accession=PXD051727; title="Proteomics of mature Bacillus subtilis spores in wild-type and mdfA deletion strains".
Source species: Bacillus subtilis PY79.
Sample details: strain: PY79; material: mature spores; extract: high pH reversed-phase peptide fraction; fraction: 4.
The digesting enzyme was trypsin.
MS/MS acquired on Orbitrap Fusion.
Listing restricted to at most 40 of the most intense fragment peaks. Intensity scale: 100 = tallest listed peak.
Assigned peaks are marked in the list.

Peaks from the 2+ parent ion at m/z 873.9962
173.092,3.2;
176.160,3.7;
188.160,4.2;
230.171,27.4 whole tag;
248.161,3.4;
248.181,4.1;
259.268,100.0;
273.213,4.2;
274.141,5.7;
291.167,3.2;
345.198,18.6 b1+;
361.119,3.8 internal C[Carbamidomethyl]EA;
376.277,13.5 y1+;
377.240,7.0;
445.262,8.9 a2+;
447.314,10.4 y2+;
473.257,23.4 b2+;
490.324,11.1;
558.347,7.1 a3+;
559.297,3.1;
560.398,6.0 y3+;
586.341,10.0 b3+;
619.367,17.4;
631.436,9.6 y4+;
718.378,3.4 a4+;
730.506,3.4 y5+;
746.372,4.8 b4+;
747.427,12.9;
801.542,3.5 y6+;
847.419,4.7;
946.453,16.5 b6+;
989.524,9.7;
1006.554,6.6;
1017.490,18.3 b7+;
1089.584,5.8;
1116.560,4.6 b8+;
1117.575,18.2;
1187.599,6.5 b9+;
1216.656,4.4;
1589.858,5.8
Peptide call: [TMT6plex]-DQIC[Carbamidomethyl]EAAVALAK[TMT6plex]
Conf.: 0.99
PTMs: a TMT 6/10/11-plex tag on the N-terminus, carbamidomethylation on C4 and a TMT 6/10/11-plex tag on K12
Bond coverage: 10 of 11
Precursor neutral mass: 1745.978 Da
Residues whose order the peaks leave open: E5-A6